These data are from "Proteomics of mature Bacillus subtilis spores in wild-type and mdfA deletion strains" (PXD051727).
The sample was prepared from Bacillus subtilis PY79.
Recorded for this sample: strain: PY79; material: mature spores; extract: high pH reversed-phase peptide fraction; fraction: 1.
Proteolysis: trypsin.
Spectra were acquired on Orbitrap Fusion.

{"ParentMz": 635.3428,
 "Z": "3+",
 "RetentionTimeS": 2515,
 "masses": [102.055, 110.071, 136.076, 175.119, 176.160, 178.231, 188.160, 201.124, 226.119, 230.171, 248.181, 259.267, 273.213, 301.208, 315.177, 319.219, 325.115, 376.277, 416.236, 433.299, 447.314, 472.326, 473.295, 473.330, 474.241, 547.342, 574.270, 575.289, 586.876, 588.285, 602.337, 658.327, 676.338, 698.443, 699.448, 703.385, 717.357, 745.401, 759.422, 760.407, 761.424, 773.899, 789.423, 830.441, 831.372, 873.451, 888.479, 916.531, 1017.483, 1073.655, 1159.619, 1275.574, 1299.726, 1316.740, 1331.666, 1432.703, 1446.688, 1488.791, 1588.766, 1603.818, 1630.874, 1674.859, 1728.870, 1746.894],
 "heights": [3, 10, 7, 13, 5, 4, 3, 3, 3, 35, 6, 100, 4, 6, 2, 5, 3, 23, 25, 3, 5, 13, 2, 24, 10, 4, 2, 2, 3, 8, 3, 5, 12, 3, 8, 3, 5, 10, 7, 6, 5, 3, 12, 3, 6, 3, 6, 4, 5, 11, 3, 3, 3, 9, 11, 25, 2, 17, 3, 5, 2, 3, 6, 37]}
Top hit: (+229.16)-AN(+0.98)GDQDEK(+229.16)DLLAR (confidence 0.99)
Mods: a TMT 6/10/11-plex tag on the N-terminus, deamidation on N2 and a TMT 6/10/11-plex tag on K8
Chemical formula: C74[13C]8H136N20[15N]2O29
Calculated mass: 1903.0053 Da
Precursor mass error: +0.7 ppm
Explained intensity: 32%
Bond coverage: 6 of 12
From protein: Bifunctional cytochrome P450/NADPH--P450 reductase 1 (cypD, O08394)
Location: 227-239
Organism: Bacillus subtilis
Observed mass: 1903.007 Da
Matched peaks: [(230.171, "tag ion"), (416.236, "b2"), (1432.703, "b9"), (1488.791, "y11"), (175.119, "y1"), (472.326, "y4"), (1073.655, "y7"), (1316.740, "y9"), (588.285, "b4"), (831.372, "b6"), (301.208, "b1"), (1603.818, "y12"), (273.213, "a1"), (1299.726, "y9-17"), (102.055, "immonium E"), (602.337, "internal DEK(+229.16)")]